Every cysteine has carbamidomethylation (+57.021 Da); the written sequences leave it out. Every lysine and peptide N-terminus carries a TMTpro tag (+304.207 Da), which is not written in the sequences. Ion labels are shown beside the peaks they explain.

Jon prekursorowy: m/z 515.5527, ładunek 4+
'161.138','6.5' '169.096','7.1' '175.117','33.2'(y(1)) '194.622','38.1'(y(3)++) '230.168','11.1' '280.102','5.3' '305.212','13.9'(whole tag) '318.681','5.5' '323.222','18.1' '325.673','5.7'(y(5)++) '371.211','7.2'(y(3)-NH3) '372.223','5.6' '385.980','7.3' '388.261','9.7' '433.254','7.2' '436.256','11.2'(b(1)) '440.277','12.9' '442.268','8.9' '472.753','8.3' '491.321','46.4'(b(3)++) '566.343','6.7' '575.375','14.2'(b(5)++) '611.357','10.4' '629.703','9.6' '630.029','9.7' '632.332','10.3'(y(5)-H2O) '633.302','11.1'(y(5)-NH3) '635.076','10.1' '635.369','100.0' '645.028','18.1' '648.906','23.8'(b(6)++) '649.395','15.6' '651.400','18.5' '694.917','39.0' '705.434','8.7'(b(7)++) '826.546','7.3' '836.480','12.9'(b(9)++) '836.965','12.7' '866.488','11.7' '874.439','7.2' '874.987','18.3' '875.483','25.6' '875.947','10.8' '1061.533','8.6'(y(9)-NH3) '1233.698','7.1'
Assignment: MLKPAFIFDGRR, near certain, 99%
Chemical formula: C83[13C]14H157N21[15N]4O21S
Intensity explained: 35%
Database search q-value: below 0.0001
Neutral mass: 2058.182 Da
Stretches of unproven order: L2-K3, P4-A5, F8-D9, G10-R11

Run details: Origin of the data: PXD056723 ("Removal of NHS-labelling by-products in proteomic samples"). Species listed for the study: Homo sapiens and Bos taurus. Sample conditions: strain: Expi293; material: cell line tryptic peptides; treatment: Tris quench. Digestion was done with trypsin. Peptides were fragmented with HCD and the spectra were recorded on Orbitrap Ascend.